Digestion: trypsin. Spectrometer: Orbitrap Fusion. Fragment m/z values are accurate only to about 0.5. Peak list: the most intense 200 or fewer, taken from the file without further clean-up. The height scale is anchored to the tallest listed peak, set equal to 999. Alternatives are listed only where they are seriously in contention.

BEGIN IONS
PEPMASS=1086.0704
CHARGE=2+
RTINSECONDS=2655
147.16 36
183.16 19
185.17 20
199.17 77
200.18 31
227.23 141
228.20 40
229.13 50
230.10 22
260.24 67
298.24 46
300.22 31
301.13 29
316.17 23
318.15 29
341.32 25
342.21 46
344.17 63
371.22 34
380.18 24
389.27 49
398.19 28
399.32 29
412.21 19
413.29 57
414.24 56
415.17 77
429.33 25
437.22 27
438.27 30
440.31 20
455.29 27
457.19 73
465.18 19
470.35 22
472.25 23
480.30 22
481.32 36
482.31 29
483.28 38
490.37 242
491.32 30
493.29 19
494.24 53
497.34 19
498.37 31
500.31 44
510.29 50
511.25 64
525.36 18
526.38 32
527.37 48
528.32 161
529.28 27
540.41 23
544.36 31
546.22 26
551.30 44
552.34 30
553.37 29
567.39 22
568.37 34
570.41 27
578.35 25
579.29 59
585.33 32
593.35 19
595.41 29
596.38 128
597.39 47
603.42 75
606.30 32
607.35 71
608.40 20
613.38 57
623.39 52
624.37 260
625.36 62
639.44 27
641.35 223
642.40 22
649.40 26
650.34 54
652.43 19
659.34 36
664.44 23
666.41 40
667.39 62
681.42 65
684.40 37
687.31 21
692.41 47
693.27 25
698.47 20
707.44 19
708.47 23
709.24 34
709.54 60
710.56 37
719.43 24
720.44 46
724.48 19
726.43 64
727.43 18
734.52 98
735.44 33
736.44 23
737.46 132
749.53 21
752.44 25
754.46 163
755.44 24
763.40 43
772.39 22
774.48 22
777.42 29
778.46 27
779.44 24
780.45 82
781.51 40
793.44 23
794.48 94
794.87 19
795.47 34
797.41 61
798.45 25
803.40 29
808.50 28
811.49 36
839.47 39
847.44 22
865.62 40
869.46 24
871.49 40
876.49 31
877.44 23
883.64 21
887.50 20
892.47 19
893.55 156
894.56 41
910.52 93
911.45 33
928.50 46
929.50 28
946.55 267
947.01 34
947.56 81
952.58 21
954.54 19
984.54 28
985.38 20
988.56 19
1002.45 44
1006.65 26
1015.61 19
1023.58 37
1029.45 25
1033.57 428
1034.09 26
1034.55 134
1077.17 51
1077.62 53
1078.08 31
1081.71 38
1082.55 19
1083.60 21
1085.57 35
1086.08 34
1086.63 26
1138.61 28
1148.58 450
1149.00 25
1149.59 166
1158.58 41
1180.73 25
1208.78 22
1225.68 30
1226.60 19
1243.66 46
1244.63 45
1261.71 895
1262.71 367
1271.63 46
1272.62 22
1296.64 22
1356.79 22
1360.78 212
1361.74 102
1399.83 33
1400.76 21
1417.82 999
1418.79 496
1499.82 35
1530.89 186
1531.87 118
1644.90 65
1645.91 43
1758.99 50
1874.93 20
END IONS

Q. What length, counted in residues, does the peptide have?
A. Residue count: 20.

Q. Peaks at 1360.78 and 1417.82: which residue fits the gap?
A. The spacing comes out at 57.04. That corresponds to glycine (G), residue mass 57.02.

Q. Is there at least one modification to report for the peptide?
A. No, none.

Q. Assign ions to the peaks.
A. 147.16 is y1, 260.24 is y2, 389.27 is y3, 490.37 is y4, 603.42 is y5, 734.52 is y6, 946.55 is y8, 1033.57 is y9, 1148.58 is y10, 1261.71 is y11, 1360.78 is y12, 1417.82 is y13, 1530.89 is y14, 1644.90 is y15, 1758.99 is y16, 227.23 is b2, 298.24 is b3, 413.29 is b4, 527.37 is b5, 641.35 is b6, 754.46 is b7, 811.49 is b8, 910.52 is b9, 1023.58 is b10, 1138.61 is b11, 1225.68 is b12, 1243.66 is y11-H2O, 1399.83 is y13-H2O, 510.29 is b5-NH3, 623.39 is b6-H2O, 624.37 is b6-NH3, 737.46 is b7-NH3, 793.44 is b8-H2O, 794.48 is b8-NH3, 893.55 is b9-NH3, 1006.65 is b10-NH3, 199.17 is a2, 613.38 is a6, 726.43 is a7, 491.32 is y4 iso1, 625.36 is b6-NH3 iso1, 642.40 is b6 iso1, 735.44 is y6 iso1, 755.44 is b7 iso1, 894.56 is b9-NH3 iso1, 911.45 is b9 iso1, 1226.60 is b12 iso1, 1262.71 is y11 iso1, 1361.74 is y12 iso1, 1418.79 is y13 iso1, 1531.87 is y14 iso1, 1645.91 is y15 iso1

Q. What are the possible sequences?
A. ILADNNLGVLDSPDMITELK (prob. 99%)

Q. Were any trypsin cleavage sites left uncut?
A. It has none.

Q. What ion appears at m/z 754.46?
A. The peak at m/z 754.46 comes from b7, that is, the first 7 residues (ILADNNL), charge 1+.

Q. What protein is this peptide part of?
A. GINS subunit domain-containing protein (Nmar_0241, A9A309), residues 53 to 72.